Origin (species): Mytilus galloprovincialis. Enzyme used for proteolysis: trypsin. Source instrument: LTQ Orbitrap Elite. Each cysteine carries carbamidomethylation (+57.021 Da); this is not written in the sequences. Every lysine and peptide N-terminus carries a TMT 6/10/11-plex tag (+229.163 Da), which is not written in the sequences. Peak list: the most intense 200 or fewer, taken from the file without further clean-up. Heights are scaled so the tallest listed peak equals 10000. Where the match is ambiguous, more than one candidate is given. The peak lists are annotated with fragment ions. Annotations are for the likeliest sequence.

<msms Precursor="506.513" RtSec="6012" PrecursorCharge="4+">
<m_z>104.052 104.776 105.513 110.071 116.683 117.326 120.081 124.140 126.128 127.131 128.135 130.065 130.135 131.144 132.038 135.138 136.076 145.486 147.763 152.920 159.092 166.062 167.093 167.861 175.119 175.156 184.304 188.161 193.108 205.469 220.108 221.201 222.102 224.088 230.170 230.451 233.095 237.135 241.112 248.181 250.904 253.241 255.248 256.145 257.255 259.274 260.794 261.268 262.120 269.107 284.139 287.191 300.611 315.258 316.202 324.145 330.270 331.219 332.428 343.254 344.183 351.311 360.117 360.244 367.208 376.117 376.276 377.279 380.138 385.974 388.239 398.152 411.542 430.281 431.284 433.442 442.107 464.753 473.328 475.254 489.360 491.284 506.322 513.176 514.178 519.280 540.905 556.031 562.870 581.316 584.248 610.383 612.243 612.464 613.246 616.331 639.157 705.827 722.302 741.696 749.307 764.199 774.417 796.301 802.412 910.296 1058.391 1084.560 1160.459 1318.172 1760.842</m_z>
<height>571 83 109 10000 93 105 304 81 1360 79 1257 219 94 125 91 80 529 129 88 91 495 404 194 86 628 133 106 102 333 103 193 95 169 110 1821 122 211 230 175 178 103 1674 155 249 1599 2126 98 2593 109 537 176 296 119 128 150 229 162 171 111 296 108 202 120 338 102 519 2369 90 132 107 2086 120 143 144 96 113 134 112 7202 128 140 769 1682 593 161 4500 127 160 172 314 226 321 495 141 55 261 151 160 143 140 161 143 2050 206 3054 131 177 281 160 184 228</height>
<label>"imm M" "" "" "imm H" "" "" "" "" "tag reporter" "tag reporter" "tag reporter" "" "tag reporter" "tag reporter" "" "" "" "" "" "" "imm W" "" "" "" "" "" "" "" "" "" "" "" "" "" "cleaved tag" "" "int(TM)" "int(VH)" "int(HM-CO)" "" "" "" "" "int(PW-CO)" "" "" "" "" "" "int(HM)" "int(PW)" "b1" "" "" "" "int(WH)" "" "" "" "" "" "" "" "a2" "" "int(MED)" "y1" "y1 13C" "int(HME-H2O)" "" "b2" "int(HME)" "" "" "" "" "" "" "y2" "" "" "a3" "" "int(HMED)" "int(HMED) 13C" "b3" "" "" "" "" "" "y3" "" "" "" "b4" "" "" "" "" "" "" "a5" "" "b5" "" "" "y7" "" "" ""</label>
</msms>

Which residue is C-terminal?
K (lysine).

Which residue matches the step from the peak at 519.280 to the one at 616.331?
The observed gap, 97.051, agrees with the residue mass of proline (P), 97.053.

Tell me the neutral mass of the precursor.
Mass (neutral) 2022.023 Da, computed as (m/z − 1.00728) × 4.

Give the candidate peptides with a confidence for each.
GTMPWHMEDVHPK
Reliability: confident, 99%

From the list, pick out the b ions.
b1, b2, b3, b4 and b5.

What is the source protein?
thiopurine S-methyltransferase (MGAL_10B062599, A0A8B6DL36), residues 10 to 22.